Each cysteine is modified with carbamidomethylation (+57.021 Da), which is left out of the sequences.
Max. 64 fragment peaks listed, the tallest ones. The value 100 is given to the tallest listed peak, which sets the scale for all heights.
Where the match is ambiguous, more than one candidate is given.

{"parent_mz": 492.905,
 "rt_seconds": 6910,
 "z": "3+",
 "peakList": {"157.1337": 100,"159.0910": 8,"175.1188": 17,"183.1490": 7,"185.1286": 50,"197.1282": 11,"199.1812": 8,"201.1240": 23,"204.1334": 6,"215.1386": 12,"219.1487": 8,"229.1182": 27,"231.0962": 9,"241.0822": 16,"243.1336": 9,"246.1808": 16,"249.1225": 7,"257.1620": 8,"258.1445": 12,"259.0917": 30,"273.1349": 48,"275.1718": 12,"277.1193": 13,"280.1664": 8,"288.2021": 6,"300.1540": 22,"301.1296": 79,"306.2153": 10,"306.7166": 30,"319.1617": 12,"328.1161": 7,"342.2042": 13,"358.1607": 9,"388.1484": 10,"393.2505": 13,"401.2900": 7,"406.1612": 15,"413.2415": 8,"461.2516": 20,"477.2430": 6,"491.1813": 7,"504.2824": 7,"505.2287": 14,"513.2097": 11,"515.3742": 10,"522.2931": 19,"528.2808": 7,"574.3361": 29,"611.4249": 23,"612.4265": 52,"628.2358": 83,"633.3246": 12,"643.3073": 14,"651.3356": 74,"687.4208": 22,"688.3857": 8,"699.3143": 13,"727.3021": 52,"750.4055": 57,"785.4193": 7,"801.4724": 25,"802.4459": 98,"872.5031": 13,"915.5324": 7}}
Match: HYPDDVVEEFVK (firm, 99%)
Modified residues: none; Calculated mass: 1475.6933 Da; Matched intensity: 40%; Bonds covered: 8 of 11; Precursor neutral mass: 1475.693 Da; Residues the ladder does not order: H1-Y2, P3-D4, V11-K12
Peak assignments:
| m/z | ion |
|---|---|
| 197.1282 | y(3)^2 |
| 246.1808 | y(2) |
| 273.1349 | a(2) |
| 301.1296 | b(2) |
| 328.1161 | internal PDD |
| 358.1607 | internal VEE |
| 388.1484 | internal EEF-18 |
| 393.2505 | y(3) |
| 406.1612 | internal EEF |
| 491.1813 | internal YPDD |
| 504.2824 | y(4)-18 |
| 505.2287 | internal VEEF |
| 513.2097 | b(4) |
| 522.2931 | y(4) |
| 628.2358 | b(5) |
| 633.3246 | y(5)-18 |
| 651.3356 | y(5) |
| 699.3143 | a(6) |
| 727.3021 | b(6) |
| 750.4055 | y(6) |
Probable co-eluting peptide: ALDLLWQK, charge 2, m/z 493.79; its peaks: b(2) 185.1286, y(2) 275.1718, b(3) 300.1540, b(4) 413.2415, y(3) 461.2516, y(4) 574.3361, y(5) 687.4208, y(6) 802.4459, y(7) 915.5324

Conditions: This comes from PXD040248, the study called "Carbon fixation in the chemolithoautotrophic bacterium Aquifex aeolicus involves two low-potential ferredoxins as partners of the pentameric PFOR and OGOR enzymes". Sample from Aquifex aeolicus. The enzyme used for digestion was trypsin. Tandem mass spectra were obtained on Q Exactive by means of HCD fragmentation.